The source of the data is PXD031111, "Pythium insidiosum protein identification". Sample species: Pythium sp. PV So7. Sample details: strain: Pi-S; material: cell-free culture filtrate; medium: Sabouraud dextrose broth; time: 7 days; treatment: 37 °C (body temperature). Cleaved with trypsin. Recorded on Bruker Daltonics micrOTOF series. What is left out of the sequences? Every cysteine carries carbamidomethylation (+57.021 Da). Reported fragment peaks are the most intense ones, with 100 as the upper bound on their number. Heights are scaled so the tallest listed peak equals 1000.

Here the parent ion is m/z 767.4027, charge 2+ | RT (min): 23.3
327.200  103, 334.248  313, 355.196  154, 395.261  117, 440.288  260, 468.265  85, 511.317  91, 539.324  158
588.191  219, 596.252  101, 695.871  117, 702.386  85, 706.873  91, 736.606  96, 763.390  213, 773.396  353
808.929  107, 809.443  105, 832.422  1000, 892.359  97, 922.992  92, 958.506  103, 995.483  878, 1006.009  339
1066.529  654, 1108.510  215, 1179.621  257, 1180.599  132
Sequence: SGPILAYPVNEFAR
Confidence: fairly confident
Modifications: none; Molecular formula: C71H108N18O20; Intensity explained: 52%; Cleavages seen: 4 of 13; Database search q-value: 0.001; From protein: Pyrroline-5-carboxylate reductase catalytic N-terminal domain-containing protein (Poli38472_006038, A0A8K1CTV0); Position in protein: 133-146; Residues the ladder does not order: S1-I4, P8-R14
What each peak is: [(832.422, "y7"), (995.483, "y8"), (1066.529, "y9"), (1179.621, "y10"), (539.324, "b6"), (355.196, "b4"), (395.261, "int. PILA"), (327.200, "a4"), (702.386, "b7")]